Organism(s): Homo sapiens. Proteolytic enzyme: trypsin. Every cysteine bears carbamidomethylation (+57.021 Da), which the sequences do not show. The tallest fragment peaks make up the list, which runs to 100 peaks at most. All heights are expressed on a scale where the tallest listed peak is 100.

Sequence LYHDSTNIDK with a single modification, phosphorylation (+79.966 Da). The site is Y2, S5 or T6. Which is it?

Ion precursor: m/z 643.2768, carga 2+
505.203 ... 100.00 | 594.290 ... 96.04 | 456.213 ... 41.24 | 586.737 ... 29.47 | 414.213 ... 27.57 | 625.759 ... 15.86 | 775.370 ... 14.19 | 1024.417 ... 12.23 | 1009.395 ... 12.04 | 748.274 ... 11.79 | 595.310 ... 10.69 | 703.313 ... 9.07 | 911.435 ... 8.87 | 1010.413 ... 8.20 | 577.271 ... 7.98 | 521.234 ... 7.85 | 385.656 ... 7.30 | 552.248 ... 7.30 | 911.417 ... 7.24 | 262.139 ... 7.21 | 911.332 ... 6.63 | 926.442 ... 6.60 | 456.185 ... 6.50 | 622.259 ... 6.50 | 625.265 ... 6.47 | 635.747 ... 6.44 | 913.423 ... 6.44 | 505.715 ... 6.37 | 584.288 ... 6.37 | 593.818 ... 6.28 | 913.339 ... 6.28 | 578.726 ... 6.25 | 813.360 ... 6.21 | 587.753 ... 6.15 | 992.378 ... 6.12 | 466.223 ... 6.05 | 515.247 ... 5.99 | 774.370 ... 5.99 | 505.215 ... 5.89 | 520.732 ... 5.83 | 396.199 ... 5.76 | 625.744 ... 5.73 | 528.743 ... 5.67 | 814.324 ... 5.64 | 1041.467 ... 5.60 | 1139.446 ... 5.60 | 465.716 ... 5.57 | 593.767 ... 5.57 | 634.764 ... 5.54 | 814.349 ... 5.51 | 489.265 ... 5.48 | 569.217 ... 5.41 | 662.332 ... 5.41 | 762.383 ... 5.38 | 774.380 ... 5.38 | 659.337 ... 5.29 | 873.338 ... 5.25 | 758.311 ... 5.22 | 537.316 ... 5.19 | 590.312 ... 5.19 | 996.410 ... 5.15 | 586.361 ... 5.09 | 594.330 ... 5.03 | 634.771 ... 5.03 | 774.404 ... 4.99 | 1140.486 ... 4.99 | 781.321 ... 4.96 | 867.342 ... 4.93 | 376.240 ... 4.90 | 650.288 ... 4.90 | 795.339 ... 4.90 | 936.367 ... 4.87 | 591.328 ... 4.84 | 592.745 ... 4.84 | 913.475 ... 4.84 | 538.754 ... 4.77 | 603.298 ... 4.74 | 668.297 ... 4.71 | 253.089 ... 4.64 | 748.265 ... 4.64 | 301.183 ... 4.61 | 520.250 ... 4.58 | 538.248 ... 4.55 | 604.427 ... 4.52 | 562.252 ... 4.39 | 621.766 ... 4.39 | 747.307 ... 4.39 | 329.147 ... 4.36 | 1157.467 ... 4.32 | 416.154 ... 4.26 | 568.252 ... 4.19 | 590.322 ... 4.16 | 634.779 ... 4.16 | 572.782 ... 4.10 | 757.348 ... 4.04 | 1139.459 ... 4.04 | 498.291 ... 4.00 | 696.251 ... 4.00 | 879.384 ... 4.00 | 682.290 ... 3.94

S5 is the modified position, so the peptide reads LYHDS[Phospho]TNIDK. The modification must be on S5, not on T6, to fit y5 at 590.312 and b5 at 696.251. S5, not Y2, is consistent with b3 at 414.213, y8^2 at 505.203 and y8 at 1009.395.

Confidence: highly likely, 95%
Could also be: LYHDST[Phospho]NIDK [less likely, 5%]
Peak identities, taking the likeliest candidate:
m/z 505.203: y8^2
m/z 594.290: prec-98^2
m/z 456.213: y8-98^2
m/z 586.737: y9^2
m/z 414.213: b3
m/z 1024.417: b8
m/z 1009.395: y8
m/z 521.234: b9-98^2
m/z 911.417: y8-98
m/z 262.139: y2
m/z 911.332: b7
m/z 926.442: b8-98
m/z 813.360: b7-98
m/z 992.378: y8-17
m/z 774.370: y7-98
m/z 396.199: b3-18
m/z 1041.467: b9-98
m/z 1139.446: b9
m/z 634.764: prec-17^2
m/z 489.265: y4
m/z 659.337: y6-98
m/z 590.312: y5
m/z 416.154: internal YHD
m/z 696.251: b5